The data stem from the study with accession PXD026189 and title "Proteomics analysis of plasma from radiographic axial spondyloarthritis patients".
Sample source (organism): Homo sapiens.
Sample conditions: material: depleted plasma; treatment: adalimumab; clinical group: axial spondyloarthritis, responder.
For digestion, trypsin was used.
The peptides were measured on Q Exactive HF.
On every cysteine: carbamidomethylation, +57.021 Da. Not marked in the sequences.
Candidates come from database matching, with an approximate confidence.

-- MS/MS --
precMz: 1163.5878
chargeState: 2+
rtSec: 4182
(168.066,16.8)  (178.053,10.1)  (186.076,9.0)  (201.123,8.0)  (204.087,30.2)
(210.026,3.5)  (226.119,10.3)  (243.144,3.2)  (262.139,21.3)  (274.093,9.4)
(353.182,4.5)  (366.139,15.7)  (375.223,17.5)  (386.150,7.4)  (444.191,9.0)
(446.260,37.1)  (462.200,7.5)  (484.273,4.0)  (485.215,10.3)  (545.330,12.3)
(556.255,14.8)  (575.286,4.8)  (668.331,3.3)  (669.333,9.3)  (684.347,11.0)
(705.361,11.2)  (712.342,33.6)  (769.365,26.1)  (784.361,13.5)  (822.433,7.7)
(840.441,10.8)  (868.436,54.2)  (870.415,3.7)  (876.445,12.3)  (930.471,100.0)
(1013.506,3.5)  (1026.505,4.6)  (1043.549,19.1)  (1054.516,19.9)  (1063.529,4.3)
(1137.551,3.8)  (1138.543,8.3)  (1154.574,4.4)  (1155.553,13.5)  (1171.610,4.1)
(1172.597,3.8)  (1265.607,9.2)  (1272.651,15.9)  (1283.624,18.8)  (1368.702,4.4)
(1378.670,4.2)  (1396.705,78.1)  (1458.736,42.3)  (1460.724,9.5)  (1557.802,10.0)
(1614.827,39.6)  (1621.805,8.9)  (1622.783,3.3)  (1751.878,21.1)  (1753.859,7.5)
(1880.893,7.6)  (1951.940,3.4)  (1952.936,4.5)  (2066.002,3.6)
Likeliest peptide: SITCIHGVWTQLPQCVAIDK [0.99]
Mods: only the fixed ones | Formula: C102H164N28O30S2 | Matched intensity: 81% | Backbone bonds with an ion: 15 of 19 | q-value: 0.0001 | Protein match: Complement factor H (CFH, P08603) | Protein positions: 730-749 | Species: Homo sapiens | Order not shown by the fragments: S1-I2, T3-C4, P13-Q14, D19-K20
Ion assignments: 930.471 y8; 1396.705 b12; 868.436 b8; 1458.736 y12; 1614.827 y14; 446.260 y4; 712.342 b6; 769.365 b7; 262.139 y2; 1751.878 y15; 1054.516 b9; 1043.549 y9; 1283.624 b11; 375.223 y3; 1272.651 y11; 556.255 int(PQCVA); 1155.553 b10; 545.330 y5; 876.445 y15^2; 705.361 y6; 684.347 a6; 840.441 a8; 485.215 int(PQCV); 226.119 int(PQ); 1557.802 y13; 669.333 int(PQCVAI); 1265.607 b11-H2O; 444.191 b4-H2O; 1621.805 b14; 201.123 b2; 1880.893 b16; 462.200 b4; 386.150 int(PQC); 575.286 b5; 1952.936 b17 iso1; 1368.702 a12; 1154.574 prec-H2O^2; 1063.529 y18^2; 1378.670 b12-H2O; 1171.610 y10; 1137.551 b10-H2O; 1951.940 b17